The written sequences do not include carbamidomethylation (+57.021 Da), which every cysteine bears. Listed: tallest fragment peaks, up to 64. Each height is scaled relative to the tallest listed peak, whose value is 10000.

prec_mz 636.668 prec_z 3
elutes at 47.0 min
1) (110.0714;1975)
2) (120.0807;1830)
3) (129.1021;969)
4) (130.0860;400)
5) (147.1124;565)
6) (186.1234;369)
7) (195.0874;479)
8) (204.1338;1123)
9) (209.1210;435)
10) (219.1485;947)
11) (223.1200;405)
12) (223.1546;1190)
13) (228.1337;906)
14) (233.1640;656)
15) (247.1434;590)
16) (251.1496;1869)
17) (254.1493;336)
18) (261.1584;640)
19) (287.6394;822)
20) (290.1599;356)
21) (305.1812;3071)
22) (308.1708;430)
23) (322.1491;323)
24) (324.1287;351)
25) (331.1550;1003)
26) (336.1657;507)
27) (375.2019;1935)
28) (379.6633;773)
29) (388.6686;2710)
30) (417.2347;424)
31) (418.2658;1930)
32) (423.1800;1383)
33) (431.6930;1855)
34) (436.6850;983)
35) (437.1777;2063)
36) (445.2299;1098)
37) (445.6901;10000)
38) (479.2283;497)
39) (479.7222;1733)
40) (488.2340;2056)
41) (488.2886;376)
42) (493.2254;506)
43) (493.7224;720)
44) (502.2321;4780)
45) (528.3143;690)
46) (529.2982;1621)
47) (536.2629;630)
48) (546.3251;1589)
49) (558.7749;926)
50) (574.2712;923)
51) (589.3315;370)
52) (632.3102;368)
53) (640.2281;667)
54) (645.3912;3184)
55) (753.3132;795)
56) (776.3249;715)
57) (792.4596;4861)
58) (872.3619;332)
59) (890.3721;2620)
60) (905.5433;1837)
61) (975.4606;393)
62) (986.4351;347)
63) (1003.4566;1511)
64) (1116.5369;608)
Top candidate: HLGHESDNLLFVQITGK
Confidence: near certain, 99%
PTMs: none
Matched intensity: 86%
Bonds covered: 15 of 16
Protein's organism: Homo sapiens
Residues whose order the peaks leave open: H1-L2
Peak labels:
1) (110.0714;1975) <imm. H>
2) (120.0807;1830) <imm. F>
3) (129.1021;969) <y1-H2O>
4) (130.0860;400) <y1-NH3>
5) (147.1124;565) <y1>
6) (186.1234;369) <y2-H2O>
7) (195.0874;479) <int GH>
8) (204.1338;1123) <y2>
9) (209.1210;435) <?>
10) (219.1485;947) <int FV-CO>
11) (223.1200;405) <b4++>
12) (223.1546;1190) <a2>
13) (228.1337;906) <int NL>
14) (233.1640;656) <int LF-CO>
15) (247.1434;590) <int FV>
16) (251.1496;1869) <b2>
17) (254.1493;336) <?>
18) (261.1584;640) <int LF>
19) (287.6394;822) <b5++>
20) (290.1599;356) <b3-H2O>
21) (305.1812;3071) <y3>
22) (308.1708;430) <b3>
23) (322.1491;323) <b6-H2O++>
24) (324.1287;351) <int GHE>
25) (331.1550;1003) <b6++>
26) (336.1657;507) <?>
27) (375.2019;1935) <int FVQ>
28) (379.6633;773) <b7-H2O++>
29) (388.6686;2710) <b7++>
30) (417.2347;424) <a4>
31) (418.2658;1930) <y4>
32) (423.1800;1383) <?>
33) (431.6930;1855) <?>
34) (436.6850;983) <b8-H2O++>
35) (437.1777;2063) <b8-NH3++>
36) (445.2299;1098) <b4>
37) (445.6901;10000) <b8++>
38) (479.2283;497) <?>
39) (479.7222;1733) <?>
40) (488.2340;2056) <?>
41) (488.2886;376) <int NLLF>
42) (493.2254;506) <b9-H2O++>
43) (493.7224;720) <b9-NH3++>
44) (502.2321;4780) <b9++>
45) (528.3143;690) <y5-H2O>
46) (529.2982;1621) <y5-NH3>
47) (536.2629;630) <?>
48) (546.3251;1589) <y5>
49) (558.7749;926) <b10++>
50) (574.2712;923) <b5>
51) (589.3315;370) <?>
52) (632.3102;368) <b11++>
53) (640.2281;667) <?>
54) (645.3912;3184) <y6>
55) (753.3132;795) <?>
56) (776.3249;715) <b7>
57) (792.4596;4861) <y7>
58) (872.3619;332) <b8-H2O>
59) (890.3721;2620) <b8>
60) (905.5433;1837) <y8>
61) (975.4606;393) <a9>
62) (986.4351;347) <b9-NH3>
63) (1003.4566;1511) <b9>
64) (1116.5369;608) <b10>

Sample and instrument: Sample origin: Homo sapiens. These are HCD spectra.